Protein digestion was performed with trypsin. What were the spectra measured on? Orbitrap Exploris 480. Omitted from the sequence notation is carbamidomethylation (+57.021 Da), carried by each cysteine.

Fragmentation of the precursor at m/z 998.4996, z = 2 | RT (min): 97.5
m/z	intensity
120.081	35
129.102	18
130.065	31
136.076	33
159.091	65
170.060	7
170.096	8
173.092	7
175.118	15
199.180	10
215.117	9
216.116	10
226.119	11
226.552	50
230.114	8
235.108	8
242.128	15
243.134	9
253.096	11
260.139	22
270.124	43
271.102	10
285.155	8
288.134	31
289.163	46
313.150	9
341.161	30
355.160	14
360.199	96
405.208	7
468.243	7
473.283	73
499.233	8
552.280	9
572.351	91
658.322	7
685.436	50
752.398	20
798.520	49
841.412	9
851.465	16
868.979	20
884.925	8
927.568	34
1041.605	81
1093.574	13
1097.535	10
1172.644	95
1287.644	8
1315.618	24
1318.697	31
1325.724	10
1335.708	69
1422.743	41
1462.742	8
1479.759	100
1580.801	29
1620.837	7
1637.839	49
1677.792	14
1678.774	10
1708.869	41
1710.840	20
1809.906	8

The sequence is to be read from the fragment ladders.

The precursor ion (m/z 998.4996, charge 2+) has a neutral mass of 1994.985 Da.

y series, C-terminal residue first, counted from water plus a proton (19.018):
y1 175.118: +156.100 = R
y ion 289.163: +114.045 = perhaps N, or G + G
y ion 360.199: +71.036 = A
y ion 473.283: +113.084 = L/I
y ion 572.351: +99.068 = V
y ion 685.436: +113.085 = L/I
y ion 798.520: +113.084 = L/I
y ion 927.568: +129.048 = E
y ion 1041.605: +114.037 = N
y ion 1172.644: +131.039 = M
y ion 1335.708: +163.064 = Y
y ion 1422.743: +87.035 = S
y ion 1479.759: +57.016 = G
y ion 1580.801: +101.042 = T
y ion 1637.839: +57.038 = G
y ion 1708.869: +71.030 = A
y ion 1809.906: +101.037 = T
MH+ - last y ion: 186.09 = W

Putting the steps together: WTAGTGSYMNELLVLA<gap 114.045>R. This is not a full sequence. L is written for L/I.

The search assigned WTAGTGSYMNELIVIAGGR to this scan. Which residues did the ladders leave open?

114.045 Da is GG, whose residues add up to 114.043.
Its calculated mass is 1994.988 Da, and the precursor gives 1994.985.

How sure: 0.99
Peak identities:
mz,ion
175.118,y1
289.163,y3
360.199,y4
473.283,y5
572.351,y6
685.436,y7
798.520,y8
927.568,y9
1041.605,y10
1172.644,y11
1335.708,y12
1422.743,y13
1479.759,y14
1580.801,y15
1637.839,y16
1708.869,y17
1809.906,y18
288.134,b2
215.117,y2-NH3
1462.742,y14-NH3
270.124,b2-H2O
341.161,b3-H2O
499.233,b5-H2O
260.139,a2
173.092,int(TA)
230.114,int(TAG)
243.134,int(EL)
136.076,imm. Y
159.091,imm. W